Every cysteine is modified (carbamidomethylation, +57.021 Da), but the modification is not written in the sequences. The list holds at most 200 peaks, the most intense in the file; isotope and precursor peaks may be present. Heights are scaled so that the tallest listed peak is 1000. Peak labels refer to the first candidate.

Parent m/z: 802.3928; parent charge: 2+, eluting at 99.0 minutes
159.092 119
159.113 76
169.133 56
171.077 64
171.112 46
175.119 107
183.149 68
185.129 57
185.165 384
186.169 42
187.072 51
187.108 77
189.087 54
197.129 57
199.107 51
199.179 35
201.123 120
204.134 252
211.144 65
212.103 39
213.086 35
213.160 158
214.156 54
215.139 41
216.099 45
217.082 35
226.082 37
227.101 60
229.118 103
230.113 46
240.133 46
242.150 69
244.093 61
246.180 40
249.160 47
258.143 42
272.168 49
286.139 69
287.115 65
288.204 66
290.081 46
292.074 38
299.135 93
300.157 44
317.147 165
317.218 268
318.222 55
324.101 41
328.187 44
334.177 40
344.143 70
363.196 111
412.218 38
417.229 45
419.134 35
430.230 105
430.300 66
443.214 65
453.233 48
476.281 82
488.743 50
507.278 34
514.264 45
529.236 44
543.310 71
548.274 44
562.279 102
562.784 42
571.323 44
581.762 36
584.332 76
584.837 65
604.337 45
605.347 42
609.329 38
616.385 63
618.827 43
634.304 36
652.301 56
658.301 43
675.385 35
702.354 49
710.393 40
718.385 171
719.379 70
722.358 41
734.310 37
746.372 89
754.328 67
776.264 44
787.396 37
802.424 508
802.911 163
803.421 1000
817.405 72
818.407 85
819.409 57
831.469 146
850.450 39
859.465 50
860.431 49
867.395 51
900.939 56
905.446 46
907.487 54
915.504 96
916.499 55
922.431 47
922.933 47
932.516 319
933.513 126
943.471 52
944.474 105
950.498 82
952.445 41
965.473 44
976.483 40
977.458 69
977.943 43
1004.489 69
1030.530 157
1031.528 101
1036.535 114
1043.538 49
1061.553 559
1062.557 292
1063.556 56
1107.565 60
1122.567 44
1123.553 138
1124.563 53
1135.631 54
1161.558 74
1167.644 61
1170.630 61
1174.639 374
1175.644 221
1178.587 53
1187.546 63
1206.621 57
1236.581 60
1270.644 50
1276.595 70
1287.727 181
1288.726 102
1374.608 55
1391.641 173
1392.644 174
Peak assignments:
- 204.134: y(2) +GK
- 317.218: y(3) +L
- 430.300: y(4) +I
- 616.385: y(5) +W
- 915.504: y(8) +GNQ
- 1030.530: y(9) +D
- 1161.558: y(10) +M
- 1276.595: y(11) +D
- 1391.641: y(12) +D
- 213.160: b(2) +VL
- 328.187: b(3) +D
- 443.214: b(4) +D
- 187.108: y(2)-NH3
- 1374.608: y(12)-NH3
- 185.165: a(2)
- 344.143: int(LDD)
- 159.092: imm(W)
- 186.169: a(2) isotope
- 318.222: y(3) isotope
- 1031.528: y(9) isotope
- 1392.644: y(12) isotope
Matches:
  VLDDMDGNQWILGK (0.99)
Elemental formula: C70H110N18O23S
Intensity explained: 19%
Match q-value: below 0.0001
Measured neutral mass: 1602.771 Da

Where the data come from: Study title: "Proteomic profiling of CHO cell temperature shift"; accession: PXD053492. Sampled organism(s): Cricetulus griseus. Recorded for this sample: strain: CHO-K1 (monoclonal antibody producing); material: cells; medium: SFM-II; treatment: temperature shift to 31 °C. Digestion of the proteins employed trypsin. Instrument used: Orbitrap Eclipse. Fragmentation used: HCD.